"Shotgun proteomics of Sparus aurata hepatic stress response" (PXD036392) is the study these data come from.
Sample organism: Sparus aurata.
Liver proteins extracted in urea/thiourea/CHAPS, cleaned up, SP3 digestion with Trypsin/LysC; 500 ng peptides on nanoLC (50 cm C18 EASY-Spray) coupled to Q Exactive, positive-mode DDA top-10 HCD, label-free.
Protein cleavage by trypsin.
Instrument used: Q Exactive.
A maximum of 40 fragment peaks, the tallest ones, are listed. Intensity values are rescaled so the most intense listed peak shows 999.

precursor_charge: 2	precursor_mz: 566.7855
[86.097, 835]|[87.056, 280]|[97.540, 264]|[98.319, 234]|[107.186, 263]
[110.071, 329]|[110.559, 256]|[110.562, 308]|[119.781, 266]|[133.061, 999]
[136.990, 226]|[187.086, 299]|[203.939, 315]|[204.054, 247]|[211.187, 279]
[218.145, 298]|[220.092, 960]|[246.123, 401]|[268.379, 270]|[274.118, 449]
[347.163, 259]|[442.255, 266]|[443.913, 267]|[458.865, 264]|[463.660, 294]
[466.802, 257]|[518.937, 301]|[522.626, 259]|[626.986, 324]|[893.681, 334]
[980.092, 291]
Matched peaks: y1+ 133.061, y2+ 220.092, immonium L/I 86.097, b2+ 274.118, a2+ 246.123, immonium N 87.056
Sequences that fit:
* SWIDQIVASN (90%)
Mods: none; Calculated mass: 1131.5560 Da; Precursor mass error: +0.4 ppm; Explained intensity: 36%; Source protein: chymotrypsin (CHTRI, Q0GYP6); Protein positions: 252-261